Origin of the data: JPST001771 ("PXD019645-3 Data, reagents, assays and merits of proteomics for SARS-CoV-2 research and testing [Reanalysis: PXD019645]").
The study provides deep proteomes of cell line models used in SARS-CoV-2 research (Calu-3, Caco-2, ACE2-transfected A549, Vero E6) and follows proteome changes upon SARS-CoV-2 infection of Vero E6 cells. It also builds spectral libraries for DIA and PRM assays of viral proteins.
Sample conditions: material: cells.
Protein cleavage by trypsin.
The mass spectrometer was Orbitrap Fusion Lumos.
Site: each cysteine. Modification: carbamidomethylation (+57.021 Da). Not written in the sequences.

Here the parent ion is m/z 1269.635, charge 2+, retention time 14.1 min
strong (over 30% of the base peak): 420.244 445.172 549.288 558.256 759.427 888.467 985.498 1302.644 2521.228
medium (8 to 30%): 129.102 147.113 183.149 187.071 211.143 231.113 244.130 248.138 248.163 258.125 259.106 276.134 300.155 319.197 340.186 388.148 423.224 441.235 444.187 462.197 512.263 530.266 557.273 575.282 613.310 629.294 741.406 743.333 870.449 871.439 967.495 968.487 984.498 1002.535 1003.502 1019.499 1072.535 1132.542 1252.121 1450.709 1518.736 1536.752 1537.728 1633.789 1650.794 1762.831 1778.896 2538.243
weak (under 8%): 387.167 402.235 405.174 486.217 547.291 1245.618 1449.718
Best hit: QFEGLADKLSFGLEDEPLETATK (prob. 99%)
Mods: none; Formula: C113H176N26O40; Calculated monoisotopic mass: 2537.2537 Da; Intensity explained: 80%; Cleavages seen: 17 of 22; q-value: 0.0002; Precursor neutral mass: 2537.255 Da; Stretches of unproven order: Q1-F2, A6-L9, P17-L18
Peak assignments: y1-18 at 129.102, y1 at 147.113, internal PL-28 at 183.149, internal EG at 187.071, internal PL at 211.143, internal DK at 244.130, a2 at 248.138, y2 at 248.163, b2-18 at 258.125, b2-17 at 259.106, b2 at 276.134, internal EGL at 300.155, y3 at 319.197, internal EPL at 340.186, b3-18 at 387.167, b3-17 at 388.148, y4-18 at 402.235, b3 at 405.174, y4 at 420.244, internal PLET at 441.235, b4-18 at 444.187, b4-17 at 445.172, b4 at 462.197, a5 at 547.291, y5 at 549.288, b5-18 at 557.273, b5-17 at 558.256, b5 at 575.282, b6-17 at 629.294, y7-18 at 741.406, b7-18 at 743.333, y7 at 759.427, y8-18 at 870.449, b8-18 at 871.439, y8 at 888.467, b9-17 at 985.498, b9 at 1002.535, y9 at 1003.502, b10-17 at 1072.535, y10 at 1132.542, y11 at 1245.618, y12 at 1302.644, y13 at 1449.718, y13+i at 1450.709, b14-17 at 1518.736, y14 at 1536.752, b15-17 at 1633.789, b15 at 1650.794, b16-17 at 1762.831